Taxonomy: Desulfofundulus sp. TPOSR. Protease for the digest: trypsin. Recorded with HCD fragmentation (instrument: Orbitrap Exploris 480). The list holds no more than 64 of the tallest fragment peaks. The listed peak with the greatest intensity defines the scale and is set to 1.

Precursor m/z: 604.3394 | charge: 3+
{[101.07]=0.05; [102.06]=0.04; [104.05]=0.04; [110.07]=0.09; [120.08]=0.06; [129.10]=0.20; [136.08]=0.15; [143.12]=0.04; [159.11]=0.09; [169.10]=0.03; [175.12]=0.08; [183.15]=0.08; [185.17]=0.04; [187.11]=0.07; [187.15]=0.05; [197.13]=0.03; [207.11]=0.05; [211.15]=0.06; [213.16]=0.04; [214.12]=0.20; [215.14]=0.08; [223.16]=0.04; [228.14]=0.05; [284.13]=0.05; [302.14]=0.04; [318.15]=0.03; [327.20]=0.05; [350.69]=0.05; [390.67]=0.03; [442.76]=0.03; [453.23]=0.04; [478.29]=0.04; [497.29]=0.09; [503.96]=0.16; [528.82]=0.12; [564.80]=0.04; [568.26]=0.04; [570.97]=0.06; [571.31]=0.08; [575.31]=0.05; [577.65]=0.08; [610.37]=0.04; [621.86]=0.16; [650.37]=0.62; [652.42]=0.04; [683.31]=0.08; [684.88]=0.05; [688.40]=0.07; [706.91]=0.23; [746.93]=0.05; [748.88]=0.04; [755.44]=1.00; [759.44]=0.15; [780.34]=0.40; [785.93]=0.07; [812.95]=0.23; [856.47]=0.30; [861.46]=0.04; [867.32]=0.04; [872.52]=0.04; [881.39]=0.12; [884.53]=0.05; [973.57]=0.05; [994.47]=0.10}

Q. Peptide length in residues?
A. A total of 17 residues.

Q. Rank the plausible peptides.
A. VSDPLGWTAQGVGVIRR
Confidence: 0.99

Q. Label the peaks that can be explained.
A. 101.07 is imm Q, 159.11 is a2, 169.10 is b2-H2O, 175.12 is y1, 183.15 is internal-PL-CO, 185.17 is internal-VI-CO, 187.11 is b2, 211.15 is internal-PL, 213.16 is internal-VI, 214.12 is internal-GVG, 284.13 is b3-H2O, 302.14 is b3, 478.29 is y9²⁺, 503.96 is y14³⁺, 528.82 is y10²⁺, 621.86 is y11²⁺, 650.37 is y12²⁺, 706.91 is y13²⁺, 746.93 is y14-NH3²⁺, 755.44 is y14²⁺, 812.95 is y15²⁺, 856.47 is y16²⁺